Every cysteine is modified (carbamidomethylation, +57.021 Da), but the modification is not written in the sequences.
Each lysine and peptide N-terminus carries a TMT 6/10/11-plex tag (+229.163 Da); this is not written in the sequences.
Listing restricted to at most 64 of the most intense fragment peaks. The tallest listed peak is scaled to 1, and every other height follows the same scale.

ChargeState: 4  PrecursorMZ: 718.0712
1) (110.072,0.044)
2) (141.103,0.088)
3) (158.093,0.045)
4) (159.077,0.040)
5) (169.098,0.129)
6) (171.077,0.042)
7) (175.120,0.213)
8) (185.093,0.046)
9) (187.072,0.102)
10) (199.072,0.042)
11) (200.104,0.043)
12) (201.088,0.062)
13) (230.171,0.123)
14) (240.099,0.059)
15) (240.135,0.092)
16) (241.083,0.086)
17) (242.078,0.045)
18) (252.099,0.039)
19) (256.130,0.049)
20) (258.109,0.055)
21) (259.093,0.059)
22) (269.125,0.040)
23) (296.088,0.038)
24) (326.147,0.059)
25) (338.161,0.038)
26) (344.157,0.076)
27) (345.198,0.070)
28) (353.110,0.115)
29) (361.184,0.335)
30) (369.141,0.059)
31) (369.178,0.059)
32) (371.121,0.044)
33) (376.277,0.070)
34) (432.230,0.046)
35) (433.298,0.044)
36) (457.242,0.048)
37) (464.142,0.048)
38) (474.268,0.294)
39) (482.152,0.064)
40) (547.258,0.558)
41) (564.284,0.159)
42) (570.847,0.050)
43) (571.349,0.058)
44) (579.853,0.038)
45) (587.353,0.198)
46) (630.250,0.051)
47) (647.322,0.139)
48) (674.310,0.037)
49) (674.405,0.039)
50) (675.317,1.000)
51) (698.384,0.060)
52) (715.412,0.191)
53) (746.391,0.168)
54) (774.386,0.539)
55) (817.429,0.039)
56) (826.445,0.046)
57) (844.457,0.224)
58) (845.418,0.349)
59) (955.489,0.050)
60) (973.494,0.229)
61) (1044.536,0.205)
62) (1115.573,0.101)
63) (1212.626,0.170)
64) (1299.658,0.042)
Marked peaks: {"175.120": "y1 +R", "361.184": "y3 +GE", "474.268": "y4 +L", "587.353": "y5 +L", "715.412": "y6 +Q", "844.457": "y7 +E", "1044.536": "y9 +AE", "1115.573": "y10 +A", "1212.626": "y11 +P", "1299.658": "y12 +S", "345.198": "b1 +D", "432.230": "b2 +S", "547.258": "b3 +D", "675.317": "b4 +Q", "774.386": "b5 +V", "845.418": "b6 +A", "158.093": "y1-NH3", "344.157": "y3-NH3", "457.242": "y4-NH3", "698.384": "y6-NH3", "826.445": "y7-H2O", "647.322": "a4", "746.391": "a5", "817.429": "a6", "141.103": "internal PA-CO", "159.077": "internal GE-CO", "169.098": "internal PA", "185.093": "internal SP", "187.072": "internal GE", "200.104": "internal AQ", "201.088": "internal AE", "240.099": "internal EQ-H2O", "240.135": "internal PAA", "241.083": "internal EE-H2O", "256.130": "internal SPA", "258.109": "internal EQ", "259.093": "internal EE", "369.178": "internal PAAE", "230.171": "whole tag"}
Peptide: DSDQVAQS[+79.9663]DGEESPAAEEQLLGER (prob. 0.55) or DSDQVAQSDGEES[+79.9663]PAAEEQLLGER (prob. 0.45)
The site of the modification is ambiguous.
Protein's organism: Mus musculus
Measured neutral mass: 2868.256 Da

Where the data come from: Sample from Mus musculus. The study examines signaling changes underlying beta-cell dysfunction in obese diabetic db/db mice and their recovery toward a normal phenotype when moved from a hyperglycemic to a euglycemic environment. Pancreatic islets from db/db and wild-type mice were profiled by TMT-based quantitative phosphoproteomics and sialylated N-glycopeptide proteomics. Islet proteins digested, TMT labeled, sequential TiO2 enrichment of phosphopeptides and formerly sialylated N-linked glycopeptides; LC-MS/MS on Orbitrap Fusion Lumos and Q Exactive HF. The sample: strain: C57BL/6J; material: pancreatic islets.